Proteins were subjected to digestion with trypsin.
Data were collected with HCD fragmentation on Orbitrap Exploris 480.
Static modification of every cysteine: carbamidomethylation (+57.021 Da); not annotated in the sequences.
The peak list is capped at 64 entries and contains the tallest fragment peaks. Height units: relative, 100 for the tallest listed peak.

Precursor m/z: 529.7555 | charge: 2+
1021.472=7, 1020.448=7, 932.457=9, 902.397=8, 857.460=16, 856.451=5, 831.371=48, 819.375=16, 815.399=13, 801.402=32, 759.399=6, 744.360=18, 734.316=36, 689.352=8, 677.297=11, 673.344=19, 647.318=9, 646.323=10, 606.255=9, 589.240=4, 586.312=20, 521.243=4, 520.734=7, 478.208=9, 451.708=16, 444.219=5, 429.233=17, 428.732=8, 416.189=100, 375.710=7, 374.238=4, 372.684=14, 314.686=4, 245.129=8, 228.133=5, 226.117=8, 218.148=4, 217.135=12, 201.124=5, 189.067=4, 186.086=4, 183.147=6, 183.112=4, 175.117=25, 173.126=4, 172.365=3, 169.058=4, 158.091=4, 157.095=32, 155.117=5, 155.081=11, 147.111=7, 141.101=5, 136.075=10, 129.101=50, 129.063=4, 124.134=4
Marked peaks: y1 175.117, y4 478.208, y5 606.255, y6 677.297, y7 734.316, y8 831.371, y8^2 416.189, y9 902.397, y9^2 451.708, b2 157.095, b3 228.133, y1-17 158.091, y5-17 589.240, a2 129.101, precursor-17^2 521.243, int. GA 129.063, int. PG 155.081, int. QG 186.086, int. GM 189.067, int. APG 226.117
Possible identities:
1. GVAPGAQGMDR, 99%
Mods: none; Explained intensity: 54%; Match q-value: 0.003